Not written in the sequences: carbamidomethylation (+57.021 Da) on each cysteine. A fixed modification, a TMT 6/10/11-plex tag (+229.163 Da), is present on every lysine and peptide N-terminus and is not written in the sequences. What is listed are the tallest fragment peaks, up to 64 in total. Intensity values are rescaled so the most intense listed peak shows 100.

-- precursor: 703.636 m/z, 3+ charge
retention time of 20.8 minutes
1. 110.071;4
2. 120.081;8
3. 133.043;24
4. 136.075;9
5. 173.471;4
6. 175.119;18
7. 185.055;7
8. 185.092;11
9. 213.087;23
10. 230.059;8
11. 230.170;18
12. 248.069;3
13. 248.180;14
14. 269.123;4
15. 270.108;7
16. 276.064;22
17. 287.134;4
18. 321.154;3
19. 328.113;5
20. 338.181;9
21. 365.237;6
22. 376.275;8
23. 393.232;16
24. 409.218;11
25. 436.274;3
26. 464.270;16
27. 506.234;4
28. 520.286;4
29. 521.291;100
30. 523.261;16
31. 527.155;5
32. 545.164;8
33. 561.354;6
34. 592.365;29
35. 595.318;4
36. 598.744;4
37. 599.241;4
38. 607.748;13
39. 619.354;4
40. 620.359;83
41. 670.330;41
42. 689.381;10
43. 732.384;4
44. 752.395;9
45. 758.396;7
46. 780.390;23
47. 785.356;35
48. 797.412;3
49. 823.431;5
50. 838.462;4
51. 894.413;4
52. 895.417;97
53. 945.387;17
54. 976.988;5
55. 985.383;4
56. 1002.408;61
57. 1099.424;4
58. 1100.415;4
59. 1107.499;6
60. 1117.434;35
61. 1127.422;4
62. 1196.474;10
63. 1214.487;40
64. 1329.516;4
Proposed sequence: YAGVCDPDGCDFNAYR
Confidence: very strong, 99%
Molecular formula: C87[13C]4H130N23[15N]O30S2
Protein: Glucanase (CTHT_0031000, G0S477)
Order taken from the database: none
Assignments:
m/z 175.119: y1
m/z 338.181: y2
m/z 409.218: y3
m/z 523.261: y4
m/z 670.330: y5
m/z 785.356: y6
m/z 945.387: y7
m/z 1002.408: y8
m/z 1117.434: y9
m/z 1214.487: y10
m/z 607.748: y10 2+
m/z 1329.516: y11
m/z 393.232: b1
m/z 464.270: b2
m/z 521.291: b3
m/z 620.359: b4
m/z 780.390: b5
m/z 895.417: b6
m/z 1107.499: b8
m/z 321.154: y2-NH3
m/z 506.234: y4-NH3
m/z 985.383: y8-NH3
m/z 1099.424: y9-H2O
m/z 1100.415: y9-NH3
m/z 1196.474: y10-H2O
m/z 598.744: y10-H2O 2+
m/z 365.237: a1
m/z 436.274: a2
m/z 592.365: a4
m/z 752.395: a5
m/z 185.092: DP-CO internal
m/z 213.087: DP internal
m/z 248.069: CD-CO internal
m/z 270.108: PDG internal
m/z 276.064: CD internal
m/z 328.113: DPD internal
m/z 545.164: PDGCD internal
m/z 120.081: immonium F
m/z 133.043: immonium C(cam)
m/z 136.075: immonium Y
m/z 230.170: whole tag
m/z 599.241: y10-H2O 2+ isotope

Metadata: The sample analysed here came from Thermochaetoides thermophila. The sample: strain: CGMCC 3.17990; material: mycelium; medium: CCM medium; time: 3 days growth; temperature: 30, 50 and 55 °C mixed in one TMT set; fraction: 18. Peptides were generated by digestion with trypsin. Instrument: Q Exactive Plus (fragmentation by HCD).